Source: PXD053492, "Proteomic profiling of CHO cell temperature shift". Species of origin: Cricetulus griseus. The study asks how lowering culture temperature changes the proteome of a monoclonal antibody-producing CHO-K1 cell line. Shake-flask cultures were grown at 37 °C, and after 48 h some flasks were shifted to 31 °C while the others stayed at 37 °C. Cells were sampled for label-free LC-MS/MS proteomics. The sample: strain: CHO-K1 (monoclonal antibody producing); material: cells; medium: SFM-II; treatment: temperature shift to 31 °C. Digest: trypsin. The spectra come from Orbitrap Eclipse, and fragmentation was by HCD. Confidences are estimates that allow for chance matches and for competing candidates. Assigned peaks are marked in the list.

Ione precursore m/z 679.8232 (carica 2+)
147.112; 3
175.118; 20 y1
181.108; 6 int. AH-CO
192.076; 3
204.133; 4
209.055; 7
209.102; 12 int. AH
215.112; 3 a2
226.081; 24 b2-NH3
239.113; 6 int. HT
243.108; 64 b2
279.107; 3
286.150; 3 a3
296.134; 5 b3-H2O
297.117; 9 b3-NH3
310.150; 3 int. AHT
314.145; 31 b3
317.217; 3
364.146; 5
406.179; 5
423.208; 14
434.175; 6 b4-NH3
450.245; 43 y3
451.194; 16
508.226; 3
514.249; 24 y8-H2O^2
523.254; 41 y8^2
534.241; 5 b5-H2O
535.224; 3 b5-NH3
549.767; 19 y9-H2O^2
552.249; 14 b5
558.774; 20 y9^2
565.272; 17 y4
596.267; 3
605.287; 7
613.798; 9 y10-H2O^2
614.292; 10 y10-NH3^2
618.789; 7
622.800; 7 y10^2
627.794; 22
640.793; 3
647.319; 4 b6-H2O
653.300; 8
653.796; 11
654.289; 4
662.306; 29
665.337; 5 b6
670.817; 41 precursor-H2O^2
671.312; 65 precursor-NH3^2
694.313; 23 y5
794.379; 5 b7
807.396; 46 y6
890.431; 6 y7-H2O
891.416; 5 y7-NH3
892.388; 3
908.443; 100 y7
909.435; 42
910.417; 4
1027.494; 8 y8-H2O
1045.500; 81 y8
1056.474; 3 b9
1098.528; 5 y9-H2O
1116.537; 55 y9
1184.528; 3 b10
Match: NQAHTLEDFQR
Match confidence: 99%
Cleavages seen: 10 of 10
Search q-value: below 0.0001